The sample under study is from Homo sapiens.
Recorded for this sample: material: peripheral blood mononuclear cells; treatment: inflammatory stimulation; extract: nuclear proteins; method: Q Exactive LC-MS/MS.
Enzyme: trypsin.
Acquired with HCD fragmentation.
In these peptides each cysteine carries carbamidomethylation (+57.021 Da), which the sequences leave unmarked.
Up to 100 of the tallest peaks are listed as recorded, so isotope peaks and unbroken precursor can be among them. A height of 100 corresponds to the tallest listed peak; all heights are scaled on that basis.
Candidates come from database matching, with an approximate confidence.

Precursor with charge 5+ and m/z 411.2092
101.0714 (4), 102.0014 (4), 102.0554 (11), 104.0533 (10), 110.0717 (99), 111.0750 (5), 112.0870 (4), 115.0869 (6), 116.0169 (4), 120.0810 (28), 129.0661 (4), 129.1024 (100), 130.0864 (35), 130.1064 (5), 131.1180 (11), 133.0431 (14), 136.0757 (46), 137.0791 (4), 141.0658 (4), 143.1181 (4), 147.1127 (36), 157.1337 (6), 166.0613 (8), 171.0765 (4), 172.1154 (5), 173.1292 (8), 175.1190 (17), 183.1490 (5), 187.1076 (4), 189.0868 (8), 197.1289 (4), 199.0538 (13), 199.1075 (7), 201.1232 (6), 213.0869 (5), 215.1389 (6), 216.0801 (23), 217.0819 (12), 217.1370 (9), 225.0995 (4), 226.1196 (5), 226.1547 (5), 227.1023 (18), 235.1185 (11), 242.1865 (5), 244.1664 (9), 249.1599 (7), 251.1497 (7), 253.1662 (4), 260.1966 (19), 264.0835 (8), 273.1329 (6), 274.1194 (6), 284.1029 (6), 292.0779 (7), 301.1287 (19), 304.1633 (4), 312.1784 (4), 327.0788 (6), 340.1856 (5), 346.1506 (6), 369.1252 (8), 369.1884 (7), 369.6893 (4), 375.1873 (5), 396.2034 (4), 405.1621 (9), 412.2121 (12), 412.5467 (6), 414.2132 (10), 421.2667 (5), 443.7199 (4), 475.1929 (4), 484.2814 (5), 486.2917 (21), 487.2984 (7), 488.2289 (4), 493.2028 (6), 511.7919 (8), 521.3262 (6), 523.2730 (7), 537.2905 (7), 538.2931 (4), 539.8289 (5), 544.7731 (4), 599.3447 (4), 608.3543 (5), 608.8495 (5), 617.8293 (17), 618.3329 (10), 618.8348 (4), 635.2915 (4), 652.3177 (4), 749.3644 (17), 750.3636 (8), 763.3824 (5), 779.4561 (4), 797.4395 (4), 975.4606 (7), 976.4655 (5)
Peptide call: LCMLYHPDKHRDPELK [0.99]
Chemical formula: C90H142N26O25S2
Precursor mass error: +0.7 ppm
Matched intensity: 52%
Cleavages seen: 7 of 15
Source protein: DnaJ homolog subfamily C member 11 (DNAJC11, Q9NVH1)
Position in protein: 37-52
Order not fixed by the main ion series: L1-C2, L4-H6, P7-D8, K9-D12, P13-E14
Peak identities:
129.10,y1-H2O
110.07,imm. H
136.08,imm. Y
147.11,y1
130.09,y1-NH3
486.29,y4
260.20,y2
617.83,y10++
749.36,int. PDKHRD
133.04,imm. C(cam)
102.06,imm. E
104.05,imm. M
618.33,y10++ iso1
414.21,int. LYH
405.16,b3
511.79,y8++
750.36,int. PDKHRD iso1
537.29,int. DKHR
369.19,int. RDP
487.30,y4 iso1
274.12,b2
130.11,y1-H2O iso1
242.19,y2-H2O
340.19,int. PEL
111.08,imm. H iso1
618.83,y10++ iso2
112.09,imm. R-NH3
538.29,int. DKHR iso1
137.08,imm. Y iso1